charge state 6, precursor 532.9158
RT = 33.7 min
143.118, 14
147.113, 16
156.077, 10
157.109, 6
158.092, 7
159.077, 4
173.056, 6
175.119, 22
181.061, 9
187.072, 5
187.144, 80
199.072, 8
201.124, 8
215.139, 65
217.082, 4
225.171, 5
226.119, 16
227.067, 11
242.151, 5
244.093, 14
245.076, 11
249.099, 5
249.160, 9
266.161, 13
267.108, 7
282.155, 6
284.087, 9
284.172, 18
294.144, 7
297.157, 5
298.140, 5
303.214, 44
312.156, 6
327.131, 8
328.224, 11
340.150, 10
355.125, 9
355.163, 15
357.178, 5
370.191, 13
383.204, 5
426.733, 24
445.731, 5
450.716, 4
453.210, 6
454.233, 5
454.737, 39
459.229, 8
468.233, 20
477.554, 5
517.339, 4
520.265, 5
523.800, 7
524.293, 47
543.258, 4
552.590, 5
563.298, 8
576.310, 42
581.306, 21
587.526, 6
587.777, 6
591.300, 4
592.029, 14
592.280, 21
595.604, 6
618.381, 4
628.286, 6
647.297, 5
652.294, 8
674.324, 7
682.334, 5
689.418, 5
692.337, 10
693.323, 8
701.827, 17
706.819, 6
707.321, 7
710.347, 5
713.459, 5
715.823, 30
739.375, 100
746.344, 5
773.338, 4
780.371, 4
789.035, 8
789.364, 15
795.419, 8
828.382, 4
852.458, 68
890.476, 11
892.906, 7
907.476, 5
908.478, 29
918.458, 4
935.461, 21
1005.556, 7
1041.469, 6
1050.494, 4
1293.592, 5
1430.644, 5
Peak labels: y1+ at 147.113; a2+ at 217.082; b2-H2O+ at 227.067; int GDA at 244.093; b2+ at 245.076; y2-H2O+ at 266.161; y5-H2O++ at 282.155; y2+ at 284.172; int EPA at 298.140; b3-H2O+ at 340.150; int PQE at 355.163; int DLQ at 357.178; int PER at 383.204; y8-H2O++ at 459.229; y8++ at 468.233; y12+++ at 477.554; int PERH at 520.265; y5-H2O+ at 563.298; y5+ at 581.306; int PERHA at 591.300; y15+++ at 592.280; int PQEPAE at 652.294; b12++ at 674.324; y6-H2O+ at 692.337; y6-NH3+ at 693.323; y12-H2O++ at 706.819; y12-H2O++ M+1 at 707.321; y6+ at 710.347; y12++ at 715.823; y13++ at 773.338; y20+++ at 789.035; y20+++ M+1 at 789.364; b8+ at 828.382; y8+ at 935.461; y12+ at 1430.644
Candidates, best first:
1. EDLQGDAVPERHATKDDNEHPQEPAEHK 90%
Modified residues: none
Molecular formula: C132H202N42O51
Calculated mass: 3191.4504 Da
Precursor mass error: +0.2 ppm
Explained intensity: 28%
Bond coverage: 11 of 27
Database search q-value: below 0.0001
Measured neutral mass: 3191.451 Da
Residues the ladder does not order: E1-D2, L3-V8, P9-H12, T14-K15, D17-H20, P21-Q22, P24-E26

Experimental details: The sample analysed here came from Equus caballus. The enzyme used for digestion was trypsin. Fragmented using HCD.